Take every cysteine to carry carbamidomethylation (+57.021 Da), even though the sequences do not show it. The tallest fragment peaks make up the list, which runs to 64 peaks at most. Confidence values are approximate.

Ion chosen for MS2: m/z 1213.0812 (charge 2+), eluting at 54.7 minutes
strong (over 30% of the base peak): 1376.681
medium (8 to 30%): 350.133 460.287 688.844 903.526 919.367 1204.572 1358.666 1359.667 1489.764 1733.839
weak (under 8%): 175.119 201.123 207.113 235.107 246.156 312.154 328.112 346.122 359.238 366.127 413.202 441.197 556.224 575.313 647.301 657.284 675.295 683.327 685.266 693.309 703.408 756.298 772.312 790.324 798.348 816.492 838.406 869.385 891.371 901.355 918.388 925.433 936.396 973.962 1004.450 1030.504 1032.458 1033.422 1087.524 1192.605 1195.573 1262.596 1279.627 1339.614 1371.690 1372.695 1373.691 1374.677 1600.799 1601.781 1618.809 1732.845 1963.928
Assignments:
175.119 → y1 +R
246.156 → y2 +A
359.238 → y3 +I
460.287 → y4 +T
575.313 → y5 +D
703.408 → y6 +K
816.492 → y7 +L
903.526 → y8 +S
1192.605 → y10 +CE
1279.627 → y11 +S
1376.681 → y12 +P
688.844 → y12^2
1489.764 → y13 +L
1732.845 → y15 +DQ
235.107 → b2 +YA
350.133 → b3 +D
693.309 → b6 +LTE
936.396 → b8 +DQ
1262.596 → y11-NH3
1358.666 → y12-H2O
1600.799 → y14-NH3
1087.524 → y19-NH3^2
675.295 → b6-H2O
790.324 → b7-H2O
918.388 → b8-H2O
919.367 → b8-NH3
1032.458 → b9-NH3
207.113 → a2
1204.572 → parent-NH3^2
201.123 → SL internal
328.112 → TED-H2O internal
346.122 → TED internal
1359.667 → y12-H2O iso1
Top hit: YADLTEDQLPSCESLKDTIAR
Confidence in the match: 0.99
Competing matches: none close
Modifications: only the fixed ones
Elemental formula: C102H165N27O39S
Backbone bonds with an ion: 15 of 20
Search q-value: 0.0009
Protein's organism: Homo sapiens
Order not shown by the fragments: Y1-A2, L4-E6, D7-Q8, C12-E13

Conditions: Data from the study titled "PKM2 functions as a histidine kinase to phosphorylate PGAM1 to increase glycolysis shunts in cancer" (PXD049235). Species: Homo sapiens. Sample conditions: strain: A549; material: cells; extract: PGAM1 immunoprecipitate, in-gel digest. The digest was prepared with trypsin. Fragmentation by HCD; spectra measured on Q Exactive HF.